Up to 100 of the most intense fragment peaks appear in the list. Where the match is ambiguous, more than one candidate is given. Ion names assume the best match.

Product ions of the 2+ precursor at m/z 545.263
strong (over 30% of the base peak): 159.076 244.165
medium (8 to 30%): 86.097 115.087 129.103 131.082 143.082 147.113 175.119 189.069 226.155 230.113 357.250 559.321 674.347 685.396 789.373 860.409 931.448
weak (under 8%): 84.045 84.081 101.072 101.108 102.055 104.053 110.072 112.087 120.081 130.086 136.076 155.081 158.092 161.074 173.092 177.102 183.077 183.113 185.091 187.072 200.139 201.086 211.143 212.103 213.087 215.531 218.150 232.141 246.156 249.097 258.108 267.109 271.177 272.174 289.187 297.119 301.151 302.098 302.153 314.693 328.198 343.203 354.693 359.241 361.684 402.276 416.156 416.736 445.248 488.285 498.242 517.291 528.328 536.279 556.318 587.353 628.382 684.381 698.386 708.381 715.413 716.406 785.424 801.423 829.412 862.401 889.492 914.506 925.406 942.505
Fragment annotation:
- 175.12: y(1)
- 246.16: y(2)
- 359.24: y(3)
- 488.29: y(4)
- 559.32: y(5)
- 674.35: y(6)
- 789.37: y(7)
- 860.41: y(8)
- 931.45: y(9)
- 159.08: b(2)
- 230.11: b(3)
- 301.15: b(4)
- 158.09: y(1)-NH3
- 212.10: b(3)-H2O
- 131.08: a(2)
- 302.10: int. ADD
- 84.05: Imm-E-H2O
- 86.10: Imm-L/I
- 102.06: Imm-E
- 112.09: Imm-R-NH3
Rank 1: SAAADDAELAR (confidence 0.99)
Modified residues: none | Elemental formula: C43H72N14O19 | Matched intensity: 37% | Bonds covered: 9 of 10 | Source protein: ATP-dependent RNA helicase (FRAAL2885, Q0RLS5) | Protein positions: 762-772 | Taxon: Frankia alni | Observed mass: 1088.511 Da | Order not fixed by the main ion series: S1-A2
Looks chimeric with: EAGFGPEVKR (2+, m/z 545.29): b(2) 201.09, b(3) 258.11, y(5) 628.38, y(6) 685.40, y(8) 889.49

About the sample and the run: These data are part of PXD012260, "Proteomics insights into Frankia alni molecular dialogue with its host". The sample was prepared from Frankia alni ACN14a. Sample details: strain: ACN14a. Proteins were digested with trypsin. Instrument = Q Exactive.